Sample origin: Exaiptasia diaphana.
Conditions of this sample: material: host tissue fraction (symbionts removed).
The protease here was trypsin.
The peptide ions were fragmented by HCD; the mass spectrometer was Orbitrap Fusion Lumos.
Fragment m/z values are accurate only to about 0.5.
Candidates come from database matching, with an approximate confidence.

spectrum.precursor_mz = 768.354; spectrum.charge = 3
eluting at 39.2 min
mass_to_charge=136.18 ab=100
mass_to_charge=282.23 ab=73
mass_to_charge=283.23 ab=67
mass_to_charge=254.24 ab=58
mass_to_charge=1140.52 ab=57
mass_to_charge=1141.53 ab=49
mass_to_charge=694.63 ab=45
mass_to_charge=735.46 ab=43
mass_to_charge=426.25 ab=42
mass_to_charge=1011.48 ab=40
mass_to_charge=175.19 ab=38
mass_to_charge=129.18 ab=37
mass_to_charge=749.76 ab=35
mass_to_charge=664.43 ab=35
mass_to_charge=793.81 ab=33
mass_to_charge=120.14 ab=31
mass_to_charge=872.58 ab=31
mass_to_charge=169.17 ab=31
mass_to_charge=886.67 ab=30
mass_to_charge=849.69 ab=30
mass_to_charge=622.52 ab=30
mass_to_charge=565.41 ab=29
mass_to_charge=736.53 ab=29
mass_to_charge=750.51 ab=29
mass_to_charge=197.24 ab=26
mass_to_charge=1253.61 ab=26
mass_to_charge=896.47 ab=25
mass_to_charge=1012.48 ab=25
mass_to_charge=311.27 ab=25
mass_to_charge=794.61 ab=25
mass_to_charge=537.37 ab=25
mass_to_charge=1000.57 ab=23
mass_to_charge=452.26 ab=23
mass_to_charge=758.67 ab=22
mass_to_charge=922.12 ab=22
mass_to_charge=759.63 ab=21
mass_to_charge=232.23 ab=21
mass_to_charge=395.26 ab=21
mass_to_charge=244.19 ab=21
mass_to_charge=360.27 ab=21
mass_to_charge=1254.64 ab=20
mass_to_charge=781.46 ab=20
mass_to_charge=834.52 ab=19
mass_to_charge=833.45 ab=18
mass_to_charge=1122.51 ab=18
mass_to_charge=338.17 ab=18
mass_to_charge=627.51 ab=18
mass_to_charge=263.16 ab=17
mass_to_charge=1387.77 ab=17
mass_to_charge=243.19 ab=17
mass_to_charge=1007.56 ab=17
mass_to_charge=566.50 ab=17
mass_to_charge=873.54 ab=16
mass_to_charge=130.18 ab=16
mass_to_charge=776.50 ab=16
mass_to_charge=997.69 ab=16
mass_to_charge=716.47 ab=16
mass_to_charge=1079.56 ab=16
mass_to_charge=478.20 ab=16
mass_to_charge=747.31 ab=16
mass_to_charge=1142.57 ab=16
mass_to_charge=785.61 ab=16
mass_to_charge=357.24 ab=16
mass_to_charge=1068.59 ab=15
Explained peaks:
| m/z | ion |
|---|---|
| 120.14 | imm. F |
| 136.18 | imm. Y |
| 175.19 | y1 |
| 311.27 | b2 |
| 338.17 | y2 |
| 426.25 | b3 |
| 452.26 | y3 |
| 565.41 | y4 |
| 622.52 | y11²⁺ |
| 664.43 | y5 |
| 694.63 | y13²⁺ |
| 716.47 | b13²⁺ |
| 735.46 | y6 |
| 758.67 | y14²⁺ |
| 793.81 | y15²⁺ |
| 872.58 | y7 |
| 873.54 | y7 M+1 |
| 1000.57 | y8 |
| 1387.77 | y13 |
Sequences that fit:
1) YFDYQAQGSGGEQHAVINYR - 99%
Calculated monoisotopic mass: 2302.0403 Da; Explained intensity: 34%; Cleavages seen: 14 of 19; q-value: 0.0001; Protein: Arp2/3 complex 34 kDa subunit (A0A913YAA6); Taxon: Exaiptasia diaphana; Precursor neutral mass: 2302.040 Da; Order taken from the database: Y1-F2, Y4-Q5, G8-S9, G10-E12